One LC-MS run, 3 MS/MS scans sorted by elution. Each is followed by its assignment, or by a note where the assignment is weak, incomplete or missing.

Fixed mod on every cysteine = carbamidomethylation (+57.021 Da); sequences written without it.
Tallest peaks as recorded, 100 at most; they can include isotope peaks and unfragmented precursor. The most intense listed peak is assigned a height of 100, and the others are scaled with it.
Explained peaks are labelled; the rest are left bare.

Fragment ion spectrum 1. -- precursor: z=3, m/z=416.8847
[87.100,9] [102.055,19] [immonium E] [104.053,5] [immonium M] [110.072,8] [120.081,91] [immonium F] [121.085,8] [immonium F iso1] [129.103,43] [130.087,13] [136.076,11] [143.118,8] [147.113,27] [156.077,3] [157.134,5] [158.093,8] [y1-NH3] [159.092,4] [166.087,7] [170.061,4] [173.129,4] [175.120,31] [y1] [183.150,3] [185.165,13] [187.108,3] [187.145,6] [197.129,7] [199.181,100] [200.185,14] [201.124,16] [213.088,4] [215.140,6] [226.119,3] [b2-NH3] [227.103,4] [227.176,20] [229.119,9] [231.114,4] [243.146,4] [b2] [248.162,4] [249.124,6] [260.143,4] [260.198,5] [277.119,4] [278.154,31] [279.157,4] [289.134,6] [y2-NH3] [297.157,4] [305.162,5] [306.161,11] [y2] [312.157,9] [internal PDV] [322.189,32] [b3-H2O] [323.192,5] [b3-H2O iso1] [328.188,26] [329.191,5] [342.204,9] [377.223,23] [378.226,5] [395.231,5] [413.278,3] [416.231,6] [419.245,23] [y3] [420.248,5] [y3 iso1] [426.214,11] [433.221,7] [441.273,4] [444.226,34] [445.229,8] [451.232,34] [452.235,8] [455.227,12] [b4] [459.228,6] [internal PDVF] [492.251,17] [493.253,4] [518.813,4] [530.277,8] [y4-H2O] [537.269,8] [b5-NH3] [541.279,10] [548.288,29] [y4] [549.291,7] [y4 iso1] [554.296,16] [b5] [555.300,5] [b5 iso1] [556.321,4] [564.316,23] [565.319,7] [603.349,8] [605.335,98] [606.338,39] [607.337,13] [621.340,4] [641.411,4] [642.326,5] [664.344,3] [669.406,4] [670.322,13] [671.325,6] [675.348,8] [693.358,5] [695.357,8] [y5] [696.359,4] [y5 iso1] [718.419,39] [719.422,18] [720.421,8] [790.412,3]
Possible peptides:
  KNPDVFEIMR, probability 99%

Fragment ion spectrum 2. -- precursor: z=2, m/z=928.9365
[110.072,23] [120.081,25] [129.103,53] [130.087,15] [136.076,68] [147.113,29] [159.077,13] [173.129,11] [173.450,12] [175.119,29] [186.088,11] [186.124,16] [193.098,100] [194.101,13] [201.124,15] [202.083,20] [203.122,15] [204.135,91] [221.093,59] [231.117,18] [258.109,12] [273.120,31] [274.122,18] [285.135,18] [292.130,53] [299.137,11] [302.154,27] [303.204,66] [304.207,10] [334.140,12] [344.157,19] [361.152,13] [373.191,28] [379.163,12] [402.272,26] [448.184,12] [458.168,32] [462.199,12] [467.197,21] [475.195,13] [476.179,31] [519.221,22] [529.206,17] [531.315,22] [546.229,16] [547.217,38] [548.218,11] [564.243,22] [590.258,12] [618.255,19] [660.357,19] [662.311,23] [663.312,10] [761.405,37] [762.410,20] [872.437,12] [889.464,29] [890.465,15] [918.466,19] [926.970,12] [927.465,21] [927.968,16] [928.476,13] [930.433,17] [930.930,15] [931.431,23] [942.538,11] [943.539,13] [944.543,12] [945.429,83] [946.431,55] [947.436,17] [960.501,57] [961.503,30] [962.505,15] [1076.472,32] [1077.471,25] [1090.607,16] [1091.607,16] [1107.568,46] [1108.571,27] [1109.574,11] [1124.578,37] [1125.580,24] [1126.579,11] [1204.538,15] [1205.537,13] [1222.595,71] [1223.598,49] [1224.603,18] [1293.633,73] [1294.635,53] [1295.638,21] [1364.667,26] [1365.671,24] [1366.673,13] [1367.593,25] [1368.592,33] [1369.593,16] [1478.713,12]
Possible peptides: unassigned

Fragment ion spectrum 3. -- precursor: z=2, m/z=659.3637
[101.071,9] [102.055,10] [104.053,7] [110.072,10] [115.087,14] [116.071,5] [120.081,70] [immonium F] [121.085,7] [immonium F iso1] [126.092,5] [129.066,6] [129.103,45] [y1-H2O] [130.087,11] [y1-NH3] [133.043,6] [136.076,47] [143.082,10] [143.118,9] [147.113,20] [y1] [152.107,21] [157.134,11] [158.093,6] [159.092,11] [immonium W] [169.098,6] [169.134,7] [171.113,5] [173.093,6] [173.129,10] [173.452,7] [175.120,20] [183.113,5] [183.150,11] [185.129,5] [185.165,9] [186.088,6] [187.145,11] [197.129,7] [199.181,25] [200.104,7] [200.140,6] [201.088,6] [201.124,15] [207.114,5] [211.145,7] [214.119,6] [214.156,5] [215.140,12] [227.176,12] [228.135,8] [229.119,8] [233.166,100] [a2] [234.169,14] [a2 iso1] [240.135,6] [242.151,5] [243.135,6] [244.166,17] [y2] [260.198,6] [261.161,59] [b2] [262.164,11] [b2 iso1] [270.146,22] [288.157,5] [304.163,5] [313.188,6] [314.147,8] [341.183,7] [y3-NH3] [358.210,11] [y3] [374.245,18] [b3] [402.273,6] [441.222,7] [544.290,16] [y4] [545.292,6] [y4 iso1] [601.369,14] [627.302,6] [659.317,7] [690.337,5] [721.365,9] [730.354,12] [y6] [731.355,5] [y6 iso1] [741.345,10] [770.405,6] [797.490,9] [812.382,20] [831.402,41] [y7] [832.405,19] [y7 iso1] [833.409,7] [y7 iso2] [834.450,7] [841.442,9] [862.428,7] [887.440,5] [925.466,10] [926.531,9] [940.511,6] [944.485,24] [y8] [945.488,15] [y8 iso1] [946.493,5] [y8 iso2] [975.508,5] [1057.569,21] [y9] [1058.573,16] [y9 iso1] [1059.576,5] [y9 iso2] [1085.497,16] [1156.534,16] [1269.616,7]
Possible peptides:
  FIIITADWNPK, probability 99%

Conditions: Recorded for this sample: organism: mouse cecal microbiota; treatment: 100% U-13C glucose labelling; medium: deoxygenated M9 medium with 0.3 g/L sodium thioglycolate; setting: anaerobic incubation. The protein sample was treated with trypsin for digestion. The instrument was Orbitrap Fusion Lumos, and the fragmentation method was HCD.